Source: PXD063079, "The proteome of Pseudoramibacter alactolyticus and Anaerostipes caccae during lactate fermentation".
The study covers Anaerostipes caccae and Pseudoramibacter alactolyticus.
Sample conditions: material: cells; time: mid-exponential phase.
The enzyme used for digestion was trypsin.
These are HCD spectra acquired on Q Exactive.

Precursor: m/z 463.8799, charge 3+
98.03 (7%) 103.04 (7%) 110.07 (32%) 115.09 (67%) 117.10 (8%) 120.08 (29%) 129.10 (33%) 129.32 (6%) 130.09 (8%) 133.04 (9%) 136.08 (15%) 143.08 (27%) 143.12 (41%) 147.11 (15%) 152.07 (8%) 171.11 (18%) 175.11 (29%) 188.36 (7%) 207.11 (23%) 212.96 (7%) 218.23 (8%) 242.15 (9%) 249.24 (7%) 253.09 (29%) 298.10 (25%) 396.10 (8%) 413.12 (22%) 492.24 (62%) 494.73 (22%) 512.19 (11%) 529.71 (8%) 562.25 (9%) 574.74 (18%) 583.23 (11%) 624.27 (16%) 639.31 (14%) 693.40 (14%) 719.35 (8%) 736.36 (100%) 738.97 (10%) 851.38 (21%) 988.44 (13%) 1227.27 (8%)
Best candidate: AAVC(+57.02)HDPFSTER (0.99)
Modified residues: carbamidomethylation on C4 | Chemical formula: C58H88N18O20S | Calculated mass: 1388.6143 Da | Intensity explained: 71% | Protein: Ribose-5-phosphate isomerase B (rpiB, B0MG79)
Matched peaks:
| m/z | ion |
|---|---|
| 736.36 | y6 |
| 115.09 | a2 |
| 492.24 | y4 |
| 143.12 | int. AV-28 |
| 110.07 | immonium H |
| 253.09 | int. HD |
| 120.08 | immonium F |
| 143.08 | b2 |
| 298.10 | int. C(+57.02)H |
| 494.73 | y8^2+ |
| 413.12 | int. C(+57.02)HD |
| 851.38 | y7 |
| 574.74 | y9^2+ |
| 171.11 | int. AV |
| 624.27 | y10^2+ |
| 639.31 | y5 |
| 988.44 | y8 |
| 512.19 | int. VC(+57.02)HD |
| 242.15 | b3 |
| 562.25 | int. PFSTE |
| 133.04 | immonium C(cam) |
| 719.35 | y6-17 |